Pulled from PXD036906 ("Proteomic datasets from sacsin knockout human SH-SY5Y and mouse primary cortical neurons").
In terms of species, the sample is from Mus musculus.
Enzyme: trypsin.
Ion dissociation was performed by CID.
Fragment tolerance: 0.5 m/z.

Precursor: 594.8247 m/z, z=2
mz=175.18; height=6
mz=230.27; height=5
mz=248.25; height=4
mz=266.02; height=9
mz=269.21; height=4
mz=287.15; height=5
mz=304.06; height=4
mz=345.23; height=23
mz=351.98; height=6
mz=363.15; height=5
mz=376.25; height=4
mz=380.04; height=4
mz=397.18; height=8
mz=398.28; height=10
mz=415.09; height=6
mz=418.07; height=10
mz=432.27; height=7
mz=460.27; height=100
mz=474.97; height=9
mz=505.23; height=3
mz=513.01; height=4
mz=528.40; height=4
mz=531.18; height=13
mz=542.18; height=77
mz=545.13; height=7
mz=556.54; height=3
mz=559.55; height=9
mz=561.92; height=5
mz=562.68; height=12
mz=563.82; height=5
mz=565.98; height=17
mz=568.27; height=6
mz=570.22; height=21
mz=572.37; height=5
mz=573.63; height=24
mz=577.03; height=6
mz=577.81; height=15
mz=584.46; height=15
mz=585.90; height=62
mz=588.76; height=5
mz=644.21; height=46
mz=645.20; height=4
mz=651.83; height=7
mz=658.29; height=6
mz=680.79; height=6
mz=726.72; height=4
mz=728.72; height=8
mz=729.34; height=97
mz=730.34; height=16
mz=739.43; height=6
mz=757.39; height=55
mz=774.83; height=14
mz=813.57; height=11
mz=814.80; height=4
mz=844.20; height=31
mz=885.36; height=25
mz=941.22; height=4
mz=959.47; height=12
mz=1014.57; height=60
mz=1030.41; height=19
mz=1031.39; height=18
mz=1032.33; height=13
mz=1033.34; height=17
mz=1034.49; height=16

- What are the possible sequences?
    (tmt)-DDALIQER 99%

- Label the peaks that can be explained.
  175.18 (y1), 287.15 (y2-NH3), 304.06 (y2), 345.23 (b1), 415.09 (y3-NH3), 460.27 (b2), 531.18 (b3), 545.13 (y4), 585.90 (p-H2O 2+), 644.21 (b4), 645.20 (b4 isotope), 658.29 (y5), 729.34 (y6), 730.34 (y6 isotope), 739.43 (b5-H2O), 757.39 (b5), 844.20 (y7), 885.36 (b6), 1014.57 (b7)

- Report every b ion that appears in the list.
  b1, b2, b3, b4, b5, b6 and b7.

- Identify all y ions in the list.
  y1, y2, y4, y5, y6 and y7.

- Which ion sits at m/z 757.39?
  m/z 757.39: b5, the first 5 residues (DDALI), charge 1+.

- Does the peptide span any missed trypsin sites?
  No.